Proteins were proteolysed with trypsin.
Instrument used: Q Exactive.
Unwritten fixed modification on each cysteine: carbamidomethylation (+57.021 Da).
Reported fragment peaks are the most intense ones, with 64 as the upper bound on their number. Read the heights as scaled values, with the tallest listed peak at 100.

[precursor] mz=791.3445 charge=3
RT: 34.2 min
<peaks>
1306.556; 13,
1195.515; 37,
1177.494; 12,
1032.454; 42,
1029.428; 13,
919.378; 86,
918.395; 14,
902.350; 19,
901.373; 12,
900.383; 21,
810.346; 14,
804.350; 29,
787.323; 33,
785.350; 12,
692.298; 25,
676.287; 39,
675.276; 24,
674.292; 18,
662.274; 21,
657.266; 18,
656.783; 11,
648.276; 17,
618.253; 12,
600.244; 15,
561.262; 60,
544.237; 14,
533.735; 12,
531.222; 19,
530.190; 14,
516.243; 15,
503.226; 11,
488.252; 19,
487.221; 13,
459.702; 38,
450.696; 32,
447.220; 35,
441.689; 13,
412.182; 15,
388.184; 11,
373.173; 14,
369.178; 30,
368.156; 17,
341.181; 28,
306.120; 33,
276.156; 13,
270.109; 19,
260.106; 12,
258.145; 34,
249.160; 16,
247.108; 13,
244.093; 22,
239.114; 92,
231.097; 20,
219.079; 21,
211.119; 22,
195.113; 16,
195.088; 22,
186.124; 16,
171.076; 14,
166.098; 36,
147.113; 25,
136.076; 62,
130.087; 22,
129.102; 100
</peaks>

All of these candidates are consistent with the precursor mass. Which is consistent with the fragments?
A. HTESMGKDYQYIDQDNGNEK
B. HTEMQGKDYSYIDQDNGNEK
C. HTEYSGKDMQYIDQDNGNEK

C

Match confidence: almost certain, 99%
Fragment annotation:
| m/z | ion |
|---|---|
| 147.11 | y1 |
| 276.16 | y2 |
| 447.22 | y4 |
| 561.26 | y5 |
| 676.29 | y6 |
| 804.35 | y7 |
| 919.38 | y8 |
| 1032.45 | y9 |
| 1195.52 | y10 |
| 239.11 | b2 |
| 368.16 | b3 |
| 531.22 | b4 |
| 618.25 | b5 |
| 675.28 | b6 |
| 918.40 | b8 |
| 459.70 | b8^2 |
| 1177.49 | b10 |
| 129.10 | y1-H2O |
| 130.09 | y1-NH3 |
| 258.15 | y2-H2O |
| 373.17 | y3-NH3 |
| 544.24 | y5-NH3 |
| 787.32 | y7-NH3 |
| 902.35 | y8-NH3 |
| 1306.56 | y11-NH3 |
| 600.24 | b5-H2O |
| 657.27 | b6-H2O |
| 900.38 | b8-H2O |
| 901.37 | b8-NH3 |
| 450.70 | b8-H2O^2 |
| 662.27 | b11-NH3^2 |
| 211.12 | a2 |
| 503.23 | a4 |
| 186.12 | internal GK |
| 231.10 | internal TE |
| 244.09 | internal DQ |
| 260.11 | internal MQ |
| 388.18 | internal SGKD |
| 136.08 | imm(Y) |